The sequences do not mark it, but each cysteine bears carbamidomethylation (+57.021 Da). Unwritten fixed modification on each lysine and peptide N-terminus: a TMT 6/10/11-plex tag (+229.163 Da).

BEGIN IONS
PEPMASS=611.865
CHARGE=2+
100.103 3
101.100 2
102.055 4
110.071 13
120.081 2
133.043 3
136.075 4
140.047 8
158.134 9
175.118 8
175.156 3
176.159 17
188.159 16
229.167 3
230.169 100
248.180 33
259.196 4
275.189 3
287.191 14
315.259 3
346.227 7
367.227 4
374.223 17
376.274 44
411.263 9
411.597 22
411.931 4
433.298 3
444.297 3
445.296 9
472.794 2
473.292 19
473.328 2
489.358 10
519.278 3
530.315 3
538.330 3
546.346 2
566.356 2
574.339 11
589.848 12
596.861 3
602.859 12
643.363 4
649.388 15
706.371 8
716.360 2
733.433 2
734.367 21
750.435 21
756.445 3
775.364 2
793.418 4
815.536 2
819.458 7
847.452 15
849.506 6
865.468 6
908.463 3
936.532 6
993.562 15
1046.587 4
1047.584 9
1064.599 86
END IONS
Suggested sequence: GSVTCIK
Chance of being right: 99%
Mods: only the fixed ones
Theoretical neutral mass: 1221.7157 Da
Matched intensity: 51%
Cleavages seen: 6 of 6
Organism: Nematostella vectensis
Assigned peaks:
y1+ 376.274
y2+ 489.358
y3+ 649.388
y4+ 750.435
y5+ 849.506
y6+ 936.532
b1+ 287.191
b2+ 374.223
b3+ 473.292
b4+ 574.339
b5+ 734.367
b6+ 847.452
b5-H2O+ 716.360
a1+ 259.196
a2+ 346.227
a3+ 445.296
a4+ 546.346
a5+ 706.371
a6+ 819.458
p-H2O++ 602.859
imm(C(cam)) 133.043
cleaved tag 230.169

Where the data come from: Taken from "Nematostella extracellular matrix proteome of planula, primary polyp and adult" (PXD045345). Source organism: Nematostella vectensis. Conditions of this sample: material: decellularized mesoglea (extracellular matrix). Digestion of the proteins employed trypsin. Spectra from Q Exactive.